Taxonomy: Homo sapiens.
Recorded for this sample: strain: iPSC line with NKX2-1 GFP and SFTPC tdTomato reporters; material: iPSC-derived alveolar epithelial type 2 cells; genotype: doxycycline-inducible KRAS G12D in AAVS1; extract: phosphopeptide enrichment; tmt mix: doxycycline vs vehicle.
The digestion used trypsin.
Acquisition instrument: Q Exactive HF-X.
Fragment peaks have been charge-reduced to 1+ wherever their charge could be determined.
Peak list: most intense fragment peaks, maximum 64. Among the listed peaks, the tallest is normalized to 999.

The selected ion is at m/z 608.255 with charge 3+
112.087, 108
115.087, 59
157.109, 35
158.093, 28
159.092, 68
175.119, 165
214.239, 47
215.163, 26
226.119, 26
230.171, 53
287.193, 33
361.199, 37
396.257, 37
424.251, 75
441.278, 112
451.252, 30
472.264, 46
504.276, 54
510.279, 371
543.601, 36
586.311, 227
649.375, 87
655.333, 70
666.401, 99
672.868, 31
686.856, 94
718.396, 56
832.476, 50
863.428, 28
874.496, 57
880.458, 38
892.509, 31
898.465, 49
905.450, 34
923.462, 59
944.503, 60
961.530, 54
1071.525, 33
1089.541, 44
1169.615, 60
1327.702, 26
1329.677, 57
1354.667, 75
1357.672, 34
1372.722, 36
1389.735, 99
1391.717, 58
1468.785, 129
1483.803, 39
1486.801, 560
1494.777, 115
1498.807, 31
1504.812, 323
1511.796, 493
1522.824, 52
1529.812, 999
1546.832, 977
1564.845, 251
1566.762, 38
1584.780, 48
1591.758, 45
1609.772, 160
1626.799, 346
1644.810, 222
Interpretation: (+229.16)-GHS(+79.97)RS(+79.97)RS(+79.97)PQWR (0.90)
Elemental formula: C64[13C]4H111N25[15N]O27P3
Theoretical neutral mass: 1821.7429 Da
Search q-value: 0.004
Protein: Serine/arginine repetitive matrix protein 2 (SRRM2, Q9UQ35)
Organism: Homo sapiens
Residues the ladder does not order: S3-S7, P8-Q9
Assignments: 175.119 (y1); 361.199 (y2); 586.311 (y4); 287.193 (b1); 424.251 (b2); 157.109 (y1-H2O); 158.093 (y1-NH3); 655.333 (y5-H3PO4); 649.375 (b4-H3PO4); 396.257 (a2); 112.087 (Imm-R-NH3); 159.092 (Imm-W); 230.171 (cleaved tag)